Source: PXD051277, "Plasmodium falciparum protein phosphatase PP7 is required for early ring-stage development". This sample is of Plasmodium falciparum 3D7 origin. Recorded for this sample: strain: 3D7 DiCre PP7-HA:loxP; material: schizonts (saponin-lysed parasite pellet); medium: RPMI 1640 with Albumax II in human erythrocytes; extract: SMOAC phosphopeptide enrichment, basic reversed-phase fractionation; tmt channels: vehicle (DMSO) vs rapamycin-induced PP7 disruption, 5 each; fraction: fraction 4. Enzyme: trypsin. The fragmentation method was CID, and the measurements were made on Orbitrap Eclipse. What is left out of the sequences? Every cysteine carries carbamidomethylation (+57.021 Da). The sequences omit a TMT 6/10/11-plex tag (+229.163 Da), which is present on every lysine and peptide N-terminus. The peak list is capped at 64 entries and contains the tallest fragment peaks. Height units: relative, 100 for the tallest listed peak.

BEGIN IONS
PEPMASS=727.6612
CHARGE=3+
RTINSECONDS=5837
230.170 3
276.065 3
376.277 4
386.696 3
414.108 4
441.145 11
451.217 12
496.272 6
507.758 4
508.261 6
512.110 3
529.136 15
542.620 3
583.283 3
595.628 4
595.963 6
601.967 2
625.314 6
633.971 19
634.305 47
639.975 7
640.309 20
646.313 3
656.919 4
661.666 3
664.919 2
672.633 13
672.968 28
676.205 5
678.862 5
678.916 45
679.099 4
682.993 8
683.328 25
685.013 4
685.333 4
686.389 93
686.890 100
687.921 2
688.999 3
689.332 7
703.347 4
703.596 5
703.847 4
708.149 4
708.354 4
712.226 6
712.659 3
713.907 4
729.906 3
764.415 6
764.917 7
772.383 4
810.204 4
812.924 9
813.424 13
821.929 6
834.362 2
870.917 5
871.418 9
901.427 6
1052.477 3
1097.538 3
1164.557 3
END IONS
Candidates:
  EHEFELKSS[+79.9663]DCDF (prob. 0.80)
  EHEFELKS[+79.9663]SDCDF (prob. 0.20)
The doubt is over which residue is modified.
Measured neutral mass: 2179.962 Da
Fragment matches for the first candidate:
441.145,y3
810.204,y6
496.272,b2
625.314,b3
772.383,b4
386.696,b4(2+)
901.427,b5
451.217,b5(2+)
507.758,b6(2+)
686.389,b7(2+)
729.906,b8(2+)
870.917,b10(2+)
712.226,y6-98
764.415,b9-98(2+)
821.929,b10-98(2+)
230.170,tag ion
686.890,b7(2+) 13C
764.917,b9-98(2+) 13C
871.418,b10(2+) 13C